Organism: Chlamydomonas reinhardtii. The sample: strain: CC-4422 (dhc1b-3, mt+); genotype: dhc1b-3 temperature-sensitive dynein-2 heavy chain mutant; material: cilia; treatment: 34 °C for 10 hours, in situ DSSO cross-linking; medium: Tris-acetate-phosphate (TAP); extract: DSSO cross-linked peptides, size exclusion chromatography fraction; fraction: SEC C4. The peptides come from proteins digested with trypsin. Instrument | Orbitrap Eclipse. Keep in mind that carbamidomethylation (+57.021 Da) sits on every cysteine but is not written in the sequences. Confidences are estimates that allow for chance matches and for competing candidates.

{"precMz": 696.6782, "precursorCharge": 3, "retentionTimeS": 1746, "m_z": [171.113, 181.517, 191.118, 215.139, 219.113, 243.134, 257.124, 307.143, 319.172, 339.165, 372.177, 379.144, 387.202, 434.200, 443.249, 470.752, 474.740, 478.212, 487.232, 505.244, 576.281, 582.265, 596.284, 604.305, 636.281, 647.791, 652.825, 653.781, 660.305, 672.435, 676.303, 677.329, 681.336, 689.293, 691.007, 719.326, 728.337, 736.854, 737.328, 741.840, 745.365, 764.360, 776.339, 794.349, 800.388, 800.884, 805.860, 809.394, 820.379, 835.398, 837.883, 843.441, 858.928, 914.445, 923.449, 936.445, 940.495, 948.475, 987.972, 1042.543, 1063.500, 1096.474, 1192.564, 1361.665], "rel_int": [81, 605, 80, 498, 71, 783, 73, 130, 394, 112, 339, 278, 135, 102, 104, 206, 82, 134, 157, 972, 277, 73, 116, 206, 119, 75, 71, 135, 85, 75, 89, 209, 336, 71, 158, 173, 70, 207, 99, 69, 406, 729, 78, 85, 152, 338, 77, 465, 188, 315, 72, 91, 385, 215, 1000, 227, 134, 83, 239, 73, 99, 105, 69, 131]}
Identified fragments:
y3 +GSR: 319.172
y4 +D: 434.200
y6 +GL: 604.305
y7 +D: 719.326
y8 +T: 820.379
y9 +K: 948.475
y9++: 474.740
y10 +D: 1063.500
y11++ +Q: 596.284
y12++ +I: 652.825
y13 +G: 1361.665
y13++: 681.336
y14++ +Q: 745.365
y15++ +Q: 809.394
y16++ +V: 858.928
y17++ +E: 923.449
y18++ +E: 987.972
b2 +LE: 243.134
b3 +E: 372.177
y14-NH3++: 736.854
y15-H2O++: 800.388
y15-NH3++: 800.884
y17-H2O++: 914.445
a2: 215.139
p-NH3+++: 691.007
GI internal: 171.113
QQ internal: 257.124
First choice: LEEVQQGIQDKTDGLDGSR
Estimated confidence: confident
Formula: C85H142N26O35 | Monoisotopic mass: 2087.0131 Da | Protein: non-specific serine/threonine protein kinase (CHLRE_12g514650v5, Q6UPR0) | Position in protein: 781-799 | Observed mass: 2087.013 Da | Order not fixed by the main ion series: G14-L15, G17-R19